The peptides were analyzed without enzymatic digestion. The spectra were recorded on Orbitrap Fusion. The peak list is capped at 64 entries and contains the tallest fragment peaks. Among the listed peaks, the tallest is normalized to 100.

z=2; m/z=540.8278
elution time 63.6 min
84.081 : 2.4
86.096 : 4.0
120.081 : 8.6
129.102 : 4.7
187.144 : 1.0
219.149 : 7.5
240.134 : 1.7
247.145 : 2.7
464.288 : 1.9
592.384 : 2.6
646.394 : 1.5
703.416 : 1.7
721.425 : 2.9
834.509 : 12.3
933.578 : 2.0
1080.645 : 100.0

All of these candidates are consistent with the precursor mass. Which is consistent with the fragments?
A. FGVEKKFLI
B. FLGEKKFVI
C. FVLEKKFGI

Best fit: C
The number of matched b and y ions is 1 for A, 2 for B and 6 for C.

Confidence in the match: 0.99
Identified fragments: y4 464.288, y5 592.384, y6 721.425, y7 834.509, y8 933.578, b2 247.145, y6-H2O 703.416, a2 219.149, precursor 1080.645, imm K-NH3 84.081, imm L/I 86.096, imm F 120.081